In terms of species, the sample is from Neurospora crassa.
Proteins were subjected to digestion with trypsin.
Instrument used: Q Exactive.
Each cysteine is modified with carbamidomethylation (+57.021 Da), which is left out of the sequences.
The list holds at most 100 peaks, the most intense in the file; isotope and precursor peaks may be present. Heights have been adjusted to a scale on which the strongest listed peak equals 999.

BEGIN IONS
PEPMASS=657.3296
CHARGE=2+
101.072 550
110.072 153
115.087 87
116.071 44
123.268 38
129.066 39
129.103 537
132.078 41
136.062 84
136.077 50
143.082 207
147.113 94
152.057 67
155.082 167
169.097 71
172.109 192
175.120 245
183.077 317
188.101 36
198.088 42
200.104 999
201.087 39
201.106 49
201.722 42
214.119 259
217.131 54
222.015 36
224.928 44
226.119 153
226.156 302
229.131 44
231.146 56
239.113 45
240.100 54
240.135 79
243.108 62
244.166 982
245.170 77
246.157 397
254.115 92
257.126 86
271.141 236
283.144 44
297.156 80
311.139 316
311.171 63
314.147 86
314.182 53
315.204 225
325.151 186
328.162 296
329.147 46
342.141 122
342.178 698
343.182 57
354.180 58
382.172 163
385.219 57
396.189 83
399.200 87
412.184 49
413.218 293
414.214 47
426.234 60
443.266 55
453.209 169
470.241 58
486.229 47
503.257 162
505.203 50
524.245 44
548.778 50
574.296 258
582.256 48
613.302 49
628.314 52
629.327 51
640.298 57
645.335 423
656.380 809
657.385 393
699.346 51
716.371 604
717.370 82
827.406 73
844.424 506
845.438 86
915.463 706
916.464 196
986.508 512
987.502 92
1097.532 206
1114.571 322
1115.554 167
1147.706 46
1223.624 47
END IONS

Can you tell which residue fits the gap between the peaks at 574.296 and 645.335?
The gap amounts to 71.039; the matching residue is alanine (A) at residue mass 71.037.

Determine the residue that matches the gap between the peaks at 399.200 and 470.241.
The two peaks differ by 71.041; this matches alanine (A), residue mass 71.037.

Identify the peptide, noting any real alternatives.
AQQAAQAAAQEAR
Probability correct: 99%

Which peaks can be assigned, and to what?
b2 200.10
y9 915.46
int. AAQA 342.18
y7 716.37
imm. Q 101.07
y10 986.51
y8 844.42
y6 645.34
y2 246.16
y11 1114.57
b2-NH3 183.08
b3-NH3 311.14
b3 328.16
int. AAA 214.12
y5 574.30
y1 175.12
int. QAA 271.14
int. AA 143.08
y11-NH3 1097.53
y9 iso1 916.46
a2 172.11
b5-NH3 453.21
b4-NH3 382.17
y4 503.26
int. AA-CO 115.09
b4 399.20
int. QQ 257.13
y7 iso1 717.37
y8-NH3 827.41
b5 470.24
int. AAQA iso1 343.18
y6-NH3 628.31
y7-NH3 699.35
y11-H2O++ 548.78
y12-NH3++ 613.30
b2 iso1 201.11
y4-NH3 486.23
int. AQE 329.15
y2-NH3 229.13
int. EA 201.09

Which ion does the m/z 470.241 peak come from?
At m/z 470.241 the ion is b5, which denotes the first 5 residues (AQQAA), charge 1+.

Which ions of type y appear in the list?
y1, y2, y4, y5, y6, y7, y8, y9, y10 and y11.

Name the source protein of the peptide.
DDT domain-containing protein (crf4-2, Q7RXP4), residues 292 to 304.